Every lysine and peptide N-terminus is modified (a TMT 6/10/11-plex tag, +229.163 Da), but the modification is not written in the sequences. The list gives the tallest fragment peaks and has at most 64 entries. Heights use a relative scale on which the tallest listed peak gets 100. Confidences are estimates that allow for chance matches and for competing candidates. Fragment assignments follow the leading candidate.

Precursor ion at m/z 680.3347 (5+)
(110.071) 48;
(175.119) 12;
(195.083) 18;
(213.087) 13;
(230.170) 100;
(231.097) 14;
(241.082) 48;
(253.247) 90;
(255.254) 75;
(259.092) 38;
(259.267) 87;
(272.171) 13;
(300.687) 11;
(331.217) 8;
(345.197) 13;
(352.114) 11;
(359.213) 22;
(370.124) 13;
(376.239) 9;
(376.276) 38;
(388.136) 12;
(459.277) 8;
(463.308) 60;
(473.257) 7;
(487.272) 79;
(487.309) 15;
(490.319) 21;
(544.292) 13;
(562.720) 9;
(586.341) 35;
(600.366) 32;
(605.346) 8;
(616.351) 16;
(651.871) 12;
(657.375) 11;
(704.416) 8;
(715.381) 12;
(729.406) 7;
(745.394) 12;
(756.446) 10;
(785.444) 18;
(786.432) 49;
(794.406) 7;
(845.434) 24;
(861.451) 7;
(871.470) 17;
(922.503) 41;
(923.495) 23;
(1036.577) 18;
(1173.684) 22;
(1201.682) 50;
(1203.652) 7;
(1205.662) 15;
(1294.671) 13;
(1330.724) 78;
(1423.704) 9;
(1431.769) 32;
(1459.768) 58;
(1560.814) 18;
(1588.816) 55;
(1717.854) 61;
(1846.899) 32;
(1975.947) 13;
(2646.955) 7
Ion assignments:
110.071  imm(H)
230.170  cleaved tag
231.097  internal EE-CO
241.082  internal EE-H2O
259.092  internal EE
300.687  y3++
331.217  a1
359.213  b1
370.124  internal EEE-H2O
376.276  y1
388.136  internal EEE
459.277  a2
463.308  y2
487.272  b2
487.309  internal EK
586.341  b3
600.366  y3
616.351  internal EEK
715.381  b4
745.394  internal EEKE
785.444  y5
922.503  y6
1173.684  a6
1201.682  b6
1330.724  b7
1431.769  a8
1459.768  b8
1560.814  a9
1588.816  b9
1717.854  b10
1846.899  b11
1975.947  b12
Best candidate: EQVEEKEEEEEEEEEIHGQHSK
Confidence: 0.99
Precursor mass error: -1.2 ppm
Matched intensity: 63%
Bond coverage: 16 of 21
Source protein: Cupin type-1 domain-containing protein (KIW84_061704, A0A9D4W4Y0)
Protein positions: 370-391
Measured neutral mass: 3396.637 Da

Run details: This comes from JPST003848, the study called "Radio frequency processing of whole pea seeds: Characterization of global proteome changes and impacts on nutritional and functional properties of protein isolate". Sample species: Lathyrus oleraceus subsp. oleraceus. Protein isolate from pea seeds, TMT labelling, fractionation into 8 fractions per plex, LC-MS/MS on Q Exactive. Conditions of this sample: material: seed protein isolate. Proteins were cut into peptides with trypsin. What were the spectra measured on? Q Exactive.